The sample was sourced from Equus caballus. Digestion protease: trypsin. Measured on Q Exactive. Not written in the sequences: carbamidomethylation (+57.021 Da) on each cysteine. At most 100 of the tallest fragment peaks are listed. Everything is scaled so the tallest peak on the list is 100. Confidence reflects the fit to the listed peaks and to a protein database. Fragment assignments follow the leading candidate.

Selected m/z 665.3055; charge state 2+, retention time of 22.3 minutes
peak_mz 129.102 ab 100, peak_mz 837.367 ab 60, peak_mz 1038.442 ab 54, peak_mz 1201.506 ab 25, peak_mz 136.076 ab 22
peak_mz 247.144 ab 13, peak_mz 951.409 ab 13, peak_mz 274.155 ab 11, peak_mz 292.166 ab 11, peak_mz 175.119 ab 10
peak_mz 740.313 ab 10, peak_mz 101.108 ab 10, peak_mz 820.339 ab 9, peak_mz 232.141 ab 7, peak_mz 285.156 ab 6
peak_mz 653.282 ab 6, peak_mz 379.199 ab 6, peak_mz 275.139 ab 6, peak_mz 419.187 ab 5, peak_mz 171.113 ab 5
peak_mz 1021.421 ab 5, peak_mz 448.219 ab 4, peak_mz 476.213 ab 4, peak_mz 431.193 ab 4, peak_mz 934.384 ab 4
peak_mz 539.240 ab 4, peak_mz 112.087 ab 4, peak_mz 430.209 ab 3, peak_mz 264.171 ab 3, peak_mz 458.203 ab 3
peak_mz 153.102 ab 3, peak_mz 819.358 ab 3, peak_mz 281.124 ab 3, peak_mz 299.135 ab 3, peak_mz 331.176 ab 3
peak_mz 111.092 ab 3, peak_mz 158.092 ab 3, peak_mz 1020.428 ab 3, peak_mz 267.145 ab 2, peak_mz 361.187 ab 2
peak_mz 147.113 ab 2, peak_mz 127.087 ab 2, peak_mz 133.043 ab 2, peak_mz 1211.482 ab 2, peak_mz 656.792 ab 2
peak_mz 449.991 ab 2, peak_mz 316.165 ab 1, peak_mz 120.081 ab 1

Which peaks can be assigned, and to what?
y7 = 837.367; y9 = 1038.442; y10 = 1201.506; Imm-Y = 136.076; b2-H2O = 274.155; b2 = 292.166; y1 = 175.119; y6 = 740.313; a1 = 101.108; y7-NH3 = 820.339; y2 = 232.141; y5 = 653.282; b3 = 379.199; b2-NH3 = 275.139; y7++ = 419.187; y9-NH3 = 1021.421; y8++ = 476.213; y4 = 539.240; Imm-R-NH3 = 112.087; a2 = 264.171; y7-H2O = 819.358; int SNP-H2O = 281.124; int SNP = 299.135; y1-NH3 = 158.092; y9-H2O = 1020.428; b3-H2O = 361.187; Imm-C(cam) = 133.043; precursor-NH3++ = 656.792; Imm-F = 120.081

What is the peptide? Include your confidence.
KYSNPSNCFGR
Certainty: 99%
Lower-ranked matches: nothing close